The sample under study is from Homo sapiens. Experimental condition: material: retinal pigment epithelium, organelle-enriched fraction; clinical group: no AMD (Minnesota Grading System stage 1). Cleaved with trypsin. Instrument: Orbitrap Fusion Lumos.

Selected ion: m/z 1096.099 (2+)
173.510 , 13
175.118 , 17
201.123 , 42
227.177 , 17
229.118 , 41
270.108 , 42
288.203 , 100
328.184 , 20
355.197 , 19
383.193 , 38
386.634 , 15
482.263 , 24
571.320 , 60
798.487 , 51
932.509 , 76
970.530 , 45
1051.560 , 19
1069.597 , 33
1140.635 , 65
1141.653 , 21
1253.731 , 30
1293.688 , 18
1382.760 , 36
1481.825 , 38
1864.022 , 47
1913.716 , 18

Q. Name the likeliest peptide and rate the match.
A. DIVPGDIVEIAVGDKVPADIR [confident]

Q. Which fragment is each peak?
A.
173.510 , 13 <?>
175.118 , 17 <y(1)>
201.123 , 42 <a(2)>
227.177 , 17 <?>
229.118 , 41 <b(2)>
270.108 , 42 <internal PGD>
288.203 , 100 <y(2)>
328.184 , 20 <b(3)>
355.197 , 19 <?>
383.193 , 38 <internal PGDI>
386.634 , 15 <?>
482.263 , 24 <b(5)>
571.320 , 60 <y(5)>
798.487 , 51 <y(7)>
932.509 , 76 <y(18)++>
970.530 , 45 <y(9)>
1051.560 , 19 <b(10)>
1069.597 , 33 <y(10)>
1140.635 , 65 <y(11)>
1141.653 , 21 <?>
1253.731 , 30 <y(12)>
1293.688 , 18 <?>
1382.760 , 36 <y(13)>
1481.825 , 38 <y(14)>
1864.022 , 47 <y(18)>
1913.716 , 18 <?>

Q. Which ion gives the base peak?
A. m/z 288.203 is identified as y(2), representing the last 2 residues (IR), charge 1+.

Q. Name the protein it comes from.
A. Sarcoplasmic/endoplasmic reticulum calcium ATPase 2 (ATP2A2, P16615), residues 144 to 164.